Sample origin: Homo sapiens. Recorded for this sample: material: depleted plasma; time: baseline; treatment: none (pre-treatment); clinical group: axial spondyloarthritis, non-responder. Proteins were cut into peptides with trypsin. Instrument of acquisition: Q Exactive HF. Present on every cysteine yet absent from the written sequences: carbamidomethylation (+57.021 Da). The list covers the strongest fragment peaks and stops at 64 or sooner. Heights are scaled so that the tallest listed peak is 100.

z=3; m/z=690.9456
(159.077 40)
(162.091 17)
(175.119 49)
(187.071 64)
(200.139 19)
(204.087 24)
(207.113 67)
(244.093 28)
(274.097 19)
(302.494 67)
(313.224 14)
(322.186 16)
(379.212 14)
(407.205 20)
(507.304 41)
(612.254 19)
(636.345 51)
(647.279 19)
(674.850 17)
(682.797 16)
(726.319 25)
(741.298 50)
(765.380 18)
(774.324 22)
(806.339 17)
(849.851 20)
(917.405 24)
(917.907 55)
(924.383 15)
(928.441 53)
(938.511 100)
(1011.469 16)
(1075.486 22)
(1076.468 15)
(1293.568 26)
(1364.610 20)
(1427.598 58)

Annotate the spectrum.
175.119	y1 +R
322.186	y2 +F
507.304	y4 +GK
636.345	y5 +E
765.380	y6 +Q[+0.9840]
928.441	y7 +Y
1075.486	y8 +M[+15.9949]
1293.568	y10 +SM
647.279	y10++
1364.610	y11 +A
682.797	y11++
726.319	y12++ +S
806.339	y13++ +C
849.851	y14++ +S
187.071	b2 +AD
244.093	b3 +G
159.077	a2

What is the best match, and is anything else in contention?
- ADGESCSASMM[+15.9949]YQ[+0.9840]EGKFR: 0.95

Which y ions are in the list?
y1, y2, y4, y5, y6, y7, y8, y10, y11, y12, y13 and y14.

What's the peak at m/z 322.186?
The annotation at m/z 322.186 is y2, which stands for the last 2 residues (FR), charge 1+.

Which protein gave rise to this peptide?
Antithrombin-III (SERPINC1, P01008), residues 274 to 291.